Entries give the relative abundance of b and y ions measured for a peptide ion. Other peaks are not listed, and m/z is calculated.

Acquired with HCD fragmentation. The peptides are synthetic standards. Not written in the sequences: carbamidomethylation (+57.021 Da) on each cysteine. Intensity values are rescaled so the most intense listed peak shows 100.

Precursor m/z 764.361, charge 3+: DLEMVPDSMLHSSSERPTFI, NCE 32
132.102 = 18 = y1
229.118 = 62 = b2
279.170 = 4 = y2
358.161 = 88 = b3
477.271 = 5 = y4
489.201 = 19 = b4
580.788 = 11 = y10(2+)
633.372 = 10 = y5
637.330 = 5 = y11(2+)
746.367 = 19 = y13(2+)
803.880 = 8 = y14(2+)
849.446 = 5 = y7
852.406 = 100 = y15(2+)
901.941 = 18 = y16(2+)
936.479 = 10 = y8
967.461 = 7 = y17(2+)
1023.511 = 30 = y9
1160.569 = 25 = y10
1273.654 = 6 = y11

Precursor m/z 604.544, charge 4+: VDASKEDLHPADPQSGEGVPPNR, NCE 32
175.119 = 4 = y1
215.103 = 3 = b2
242.137 = 22 = y4(2+)
286.140 = 5 = b3
386.215 = 10 = y3
483.267 = 100 = y4
501.907 = 2 = b14(3+)
639.357 = 12 = y6
639.802 = 24 = b12(2+)
745.336 = 4 = b7
752.357 = 7 = b14(2+)
795.873 = 3 = b15(2+)
824.384 = 3 = b16(2+)
888.905 = 4 = b17(2+)
912.453 = 4 = y9
917.416 = 13 = b18(2+)
995.479 = 8 = b9
1278.596 = 4 = b12

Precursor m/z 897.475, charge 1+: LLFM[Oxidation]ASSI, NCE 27
219.134 = 4 = y2
227.175 = 38 = b2
306.166 = 4 = y3
374.244 = 80 = b3
377.203 = 9 = y4
521.279 = 95 = b4
524.238 = 57 = y5
592.316 = 100 = b5
671.307 = 76 = y6
679.348 = 50 = b6
766.380 = 24 = b7
784.391 = 9 = y7

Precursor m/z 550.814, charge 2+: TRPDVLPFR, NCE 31
175.119 = 35 = y1
258.156 = 35 = b2
390.224 = 2 = b7(2+)
419.240 = 13 = y3
422.240 = 23 = y7(2+)
470.236 = 52 = b4
500.290 = 4 = y8(2+)
532.324 = 10 = y4
569.304 = 15 = b5
631.393 = 69 = y5
682.388 = 37 = b6
746.420 = 5 = y6
779.441 = 1 = b7
843.472 = 100 = y7
926.509 = 20 = b8

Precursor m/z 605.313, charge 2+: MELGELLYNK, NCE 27
147.113 = 4 = y1
261.090 = 100 = b2
261.156 = 14 = y2
374.174 = 12 = b3
424.219 = 21 = y3
431.196 = 3 = b4
475.271 = 7 = y8(2+)
537.303 = 14 = y4
539.793 = 1 = y9(2+)
560.238 = 4 = b5
650.387 = 17 = y5
673.323 = 4 = b6
779.430 = 10 = y6
786.407 = 3 = b7
836.451 = 63 = y7
949.535 = 92 = y8
1063.513 = 1 = b9
1078.578 = 21 = y9

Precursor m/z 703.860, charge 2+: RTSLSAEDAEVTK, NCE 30
147.113 = 29 = y1
248.160 = 79 = y2
258.156 = 1 = b2
347.229 = 27 = y3
373.196 = 2 = b7(2+)
430.709 = 11 = b8(2+)
458.272 = 6 = b4
466.228 = 16 = b9(2+)
476.271 = 6 = y4
530.749 = 15 = b10(2+)
545.304 = 4 = b5
547.309 = 29 = y5
580.283 = 4 = b11(2+)
616.341 = 7 = b6
630.807 = 18 = b12(2+)
662.336 = 7 = y6
745.384 = 15 = b7
791.378 = 2 = y7
860.411 = 58 = b8
862.415 = 2 = y8
931.448 = 27 = b9
949.447 = 4 = y9
1060.491 = 100 = b10
1062.531 = 1 = y10
1149.563 = 1 = y11
1159.559 = 56 = b11
1250.611 = 3 = y12
1260.607 = 21 = b12